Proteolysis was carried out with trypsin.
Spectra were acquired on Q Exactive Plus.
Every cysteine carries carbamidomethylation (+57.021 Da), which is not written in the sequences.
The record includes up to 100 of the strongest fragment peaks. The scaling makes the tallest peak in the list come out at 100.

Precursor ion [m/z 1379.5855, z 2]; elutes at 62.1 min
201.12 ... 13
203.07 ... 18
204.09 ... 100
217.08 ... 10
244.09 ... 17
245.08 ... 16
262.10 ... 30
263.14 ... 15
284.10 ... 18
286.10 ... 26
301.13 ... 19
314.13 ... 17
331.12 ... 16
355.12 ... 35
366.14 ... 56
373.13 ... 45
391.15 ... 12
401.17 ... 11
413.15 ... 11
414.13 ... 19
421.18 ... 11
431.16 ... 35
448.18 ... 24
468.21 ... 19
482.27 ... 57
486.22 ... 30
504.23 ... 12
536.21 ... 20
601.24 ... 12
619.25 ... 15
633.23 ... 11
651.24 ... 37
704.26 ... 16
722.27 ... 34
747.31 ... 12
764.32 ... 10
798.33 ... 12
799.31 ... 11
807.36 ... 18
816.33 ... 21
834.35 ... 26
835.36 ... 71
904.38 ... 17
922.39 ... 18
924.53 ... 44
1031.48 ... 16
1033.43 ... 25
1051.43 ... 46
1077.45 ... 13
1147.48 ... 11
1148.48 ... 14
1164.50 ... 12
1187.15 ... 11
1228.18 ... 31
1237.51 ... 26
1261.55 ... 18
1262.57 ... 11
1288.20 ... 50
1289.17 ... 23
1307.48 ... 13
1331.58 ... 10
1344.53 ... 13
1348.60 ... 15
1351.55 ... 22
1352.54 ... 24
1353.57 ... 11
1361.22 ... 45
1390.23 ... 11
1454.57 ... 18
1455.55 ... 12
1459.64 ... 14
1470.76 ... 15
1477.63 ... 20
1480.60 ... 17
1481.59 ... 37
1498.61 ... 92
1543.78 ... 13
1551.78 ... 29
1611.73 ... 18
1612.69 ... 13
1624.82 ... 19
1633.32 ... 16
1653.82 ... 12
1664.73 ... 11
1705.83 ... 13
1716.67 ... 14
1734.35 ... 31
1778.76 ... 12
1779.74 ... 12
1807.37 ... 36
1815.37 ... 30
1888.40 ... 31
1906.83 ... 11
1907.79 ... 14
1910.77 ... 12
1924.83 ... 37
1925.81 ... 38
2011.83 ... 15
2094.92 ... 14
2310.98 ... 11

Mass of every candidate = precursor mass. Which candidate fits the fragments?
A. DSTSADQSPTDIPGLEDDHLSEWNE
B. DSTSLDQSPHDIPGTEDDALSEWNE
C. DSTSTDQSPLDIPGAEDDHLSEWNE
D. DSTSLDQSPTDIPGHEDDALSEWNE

Answer: D
Match counts for b and y ions: 6 for A, 13 for B, 9 for C and 16 for D.

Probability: 99%
Peaks accounted for:
m/z 203.07: b(2)+
m/z 244.09: y(2)-H2O+
m/z 245.08: y(2)-NH3+
m/z 262.10: y(2)+
m/z 286.10: b(3)-H2O+
m/z 314.13: int(PTD)
m/z 331.12: int(DQS)
m/z 373.13: b(4)-H2O+
m/z 391.15: b(4)+
m/z 401.17: int(SPTD)
m/z 421.18: int(PGHE)
m/z 431.16: y(3)-NH3+
m/z 448.18: y(3)+
m/z 486.22: b(5)-H2O+
m/z 504.23: b(5)+
m/z 536.21: int(PGHED)
m/z 601.24: b(6)-H2O+
m/z 619.25: b(6)+
m/z 651.24: int(PGHEDD)
m/z 747.31: b(7)+
m/z 816.33: b(8)-H2O+
m/z 834.35: b(8)+
m/z 1147.48: b(11)+
m/z 1148.48: b(11)+ isotope
m/z 1344.53: y(11)+
m/z 1480.60: y(13)-H2O+
m/z 1481.59: y(13)-NH3+
m/z 1498.61: y(13)+
m/z 1907.79: y(17)-NH3+
m/z 1910.77: b(18)+
m/z 1924.83: y(17)+
m/z 2011.83: y(18)+
m/z 2094.92: b(20)+
m/z 2310.98: b(22)+